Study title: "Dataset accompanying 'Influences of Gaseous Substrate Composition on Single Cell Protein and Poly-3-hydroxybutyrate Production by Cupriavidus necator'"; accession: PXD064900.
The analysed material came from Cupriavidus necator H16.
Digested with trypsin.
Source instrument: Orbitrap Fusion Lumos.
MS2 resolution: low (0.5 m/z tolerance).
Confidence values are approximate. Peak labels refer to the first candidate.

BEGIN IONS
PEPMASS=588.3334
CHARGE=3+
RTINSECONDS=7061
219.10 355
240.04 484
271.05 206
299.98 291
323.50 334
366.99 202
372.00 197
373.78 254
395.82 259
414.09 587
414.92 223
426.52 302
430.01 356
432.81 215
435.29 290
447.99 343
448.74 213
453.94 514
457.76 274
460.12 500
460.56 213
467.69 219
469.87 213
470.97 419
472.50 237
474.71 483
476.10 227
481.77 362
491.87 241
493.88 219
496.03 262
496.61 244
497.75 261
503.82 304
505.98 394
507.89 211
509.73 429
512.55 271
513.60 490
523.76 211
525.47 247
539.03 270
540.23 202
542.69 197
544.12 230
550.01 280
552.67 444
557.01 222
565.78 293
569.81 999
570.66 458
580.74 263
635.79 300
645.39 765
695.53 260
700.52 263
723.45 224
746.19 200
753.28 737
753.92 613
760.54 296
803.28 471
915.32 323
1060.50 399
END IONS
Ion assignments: 435.29 [y(3) +FIR] | 645.39 [y(5) +PL] | 373.78 [y(6)++ +T] | 1060.50 [y(9) +GKE] | 580.74 [y(10)++ +V] | 430.01 [y(11)+++ +Q] | 453.94 [y(12)+++ +A] | 753.28 [y(13)++ +F] | 803.28 [y(14)++ +V] | 476.10 [b(5)] | 760.54 [b(8) +QVG] | 509.73 [b(10)++ +KE]
Suggested sequence: ASVFAQVGKETPLFIR
Estimated confidence: confident, 99%
Mass error: +0.3 ppm; Explained intensity: 24%; Bonds covered: 10 of 15; Protein: Catalase (katE1, Q0K737); Residues: 77-92; Species: Cupriavidus necator; Measured neutral mass: 1761.978 Da